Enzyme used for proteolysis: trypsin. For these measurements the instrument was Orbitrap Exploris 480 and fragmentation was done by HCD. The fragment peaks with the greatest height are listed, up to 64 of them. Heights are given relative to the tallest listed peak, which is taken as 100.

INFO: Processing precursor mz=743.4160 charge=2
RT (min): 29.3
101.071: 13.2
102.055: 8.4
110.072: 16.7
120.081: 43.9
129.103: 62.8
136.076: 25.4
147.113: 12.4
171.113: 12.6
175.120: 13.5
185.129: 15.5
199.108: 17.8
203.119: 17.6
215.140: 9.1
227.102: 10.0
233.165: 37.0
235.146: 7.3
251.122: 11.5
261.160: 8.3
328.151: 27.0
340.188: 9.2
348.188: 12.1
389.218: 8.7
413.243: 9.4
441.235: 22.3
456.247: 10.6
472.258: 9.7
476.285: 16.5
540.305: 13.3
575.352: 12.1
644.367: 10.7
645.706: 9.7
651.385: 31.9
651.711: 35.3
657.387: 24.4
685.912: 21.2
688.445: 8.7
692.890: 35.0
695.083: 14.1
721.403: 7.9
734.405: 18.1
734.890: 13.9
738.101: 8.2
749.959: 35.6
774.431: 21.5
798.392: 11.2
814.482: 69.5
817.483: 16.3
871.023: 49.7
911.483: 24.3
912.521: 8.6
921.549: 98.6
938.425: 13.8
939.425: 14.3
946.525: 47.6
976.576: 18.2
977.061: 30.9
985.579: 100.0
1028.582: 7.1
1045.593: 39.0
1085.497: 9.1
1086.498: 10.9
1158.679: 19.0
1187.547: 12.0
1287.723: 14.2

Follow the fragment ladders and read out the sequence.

Precursor: m/z 743.4160; charge: 2+; neutral mass: 1484.817 Da.

Reading from the C-terminal end, the y series starts at water plus a proton (19.018):
y1 147.113: +128.095 = K
y3 348.188: +201.075 = possibly N + S (order not shown)
y4 476.285: +128.097 = K
y5 575.352: +99.067 = V
y6 688.445: +113.093 = L/I
y7 817.483: +129.038 = E
y8 946.525: +129.042 = E
y9 1045.593: +99.068 = V
y10 1158.679: +113.086 = L/I
y11 1287.723: +129.044 = E
Between the last y ion and the whole peptide (MH+): 198.10 = possibly P + T (order not shown)

b series, reading in from the N-terminus, initial value a proton (1.007):
b2 199.108: +198.101 = possibly P + T (order not shown)
b3 328.151: +129.043 = E
b4 441.235: +113.084 = L/I
b5 540.305: +99.070 = V
b7 798.392: +258.087 = tentatively E + E
b8 911.483: +113.091 = L/I

Reading, N- to C-terminus: <198.101>ELVEELVK<201.075>K (unresolved stretches are given as masses). Mass does not tell L from I, so L stands for either.

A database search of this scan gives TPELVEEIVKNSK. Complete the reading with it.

Gap 198.101 -> TP (198.100)
Gap 201.075 -> NS (201.075)
The peptide's calculated mass is 1484.809 Da.

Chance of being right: 0.99
Fragment ions: [(102.055, "immonium E"), (129.103, "y1-H2O"), (147.113, "y1"), (171.113, "a2"), (199.108, "b2"), (328.151, "b3"), (340.188, "int(PEL)"), (348.188, "y3"), (413.243, "a4"), (441.235, "b4"), (476.285, "y4"), (540.305, "b5"), (575.352, "y5"), (644.367, "y11++"), (688.445, "y6"), (692.890, "y12++"), (734.405, "precursor-H2O++"), (798.392, "b7"), (817.483, "y7"), (911.483, "b8"), (946.525, "y8"), (1045.593, "y9"), (1158.679, "y10"), (1287.723, "y11")]